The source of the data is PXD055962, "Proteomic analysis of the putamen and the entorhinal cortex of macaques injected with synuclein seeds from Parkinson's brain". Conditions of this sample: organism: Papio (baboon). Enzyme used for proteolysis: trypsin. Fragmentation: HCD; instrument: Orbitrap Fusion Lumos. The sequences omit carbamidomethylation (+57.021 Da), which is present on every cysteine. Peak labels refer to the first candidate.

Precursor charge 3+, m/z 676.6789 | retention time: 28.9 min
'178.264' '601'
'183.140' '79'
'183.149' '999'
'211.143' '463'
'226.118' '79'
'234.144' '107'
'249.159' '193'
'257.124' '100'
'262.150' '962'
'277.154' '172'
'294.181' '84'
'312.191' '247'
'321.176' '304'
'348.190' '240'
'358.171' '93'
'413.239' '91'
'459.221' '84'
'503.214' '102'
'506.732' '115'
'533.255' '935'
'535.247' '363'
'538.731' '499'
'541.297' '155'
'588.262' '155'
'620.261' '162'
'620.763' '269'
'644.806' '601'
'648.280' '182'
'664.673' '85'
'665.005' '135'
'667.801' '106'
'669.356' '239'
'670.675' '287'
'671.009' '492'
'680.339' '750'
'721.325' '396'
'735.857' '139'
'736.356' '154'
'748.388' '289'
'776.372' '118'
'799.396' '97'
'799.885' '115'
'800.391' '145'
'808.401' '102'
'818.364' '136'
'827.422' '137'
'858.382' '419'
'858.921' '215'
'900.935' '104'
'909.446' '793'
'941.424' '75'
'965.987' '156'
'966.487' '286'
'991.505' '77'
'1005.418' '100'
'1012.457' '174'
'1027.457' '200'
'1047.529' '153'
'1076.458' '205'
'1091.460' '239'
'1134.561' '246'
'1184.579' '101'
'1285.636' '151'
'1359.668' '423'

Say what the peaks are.
234.144 -> y2 +SK, 321.176 -> y3 +S, 533.255 -> y5 +PD, 648.280 -> y6 +D, 776.372 -> y7 +K, 1047.529 -> y10 +GTL, 1134.561 -> y11 +S, 1359.668 -> y13 +PQ, 680.339 -> y13 2+, 808.401 -> y15 2+ +QQ, 858.921 -> y16 2+ +T, 909.446 -> y17 2+ +T, 965.987 -> y18 2+ +L, 211.143 -> b2 +PL, 312.191 -> b3 +T, 413.239 -> b4 +T, 541.297 -> b5 +Q, 669.356 -> b6 +Q, 748.388 -> b14 2+, 735.857 -> y14-NH3 2+, 799.396 -> y15-H2O 2+, 799.885 -> y15-NH3 2+, 900.935 -> y17-NH3 2+, 294.181 -> b3-H2O, 183.149 -> a2, 670.675 -> parent-H2O 3+, 671.009 -> parent-NH3 3+, 226.118 -> int. QP, 257.124 -> int. QQ, 358.171 -> int. TQQ, 459.221 -> int. TTQQ, 736.356 -> y14-NH3 2+ 13C, 800.391 -> y15-NH3 2+ 13C, 966.487 -> y18 2+ 13C

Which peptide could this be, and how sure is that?
1. PLTTQQPQSGTLKDPDSSK (prob. 99%)

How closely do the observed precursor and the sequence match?
Computed m/z 676.6796, giving -1.1 ppm error.

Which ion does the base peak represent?
Ion: a2. m/z: 183.149. Corresponds to the first 2 residues (PL), charge 1+, minus CO.

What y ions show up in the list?
y2, y3, y5, y6, y7, y10, y11, y13, y15, y16, y17 and y18.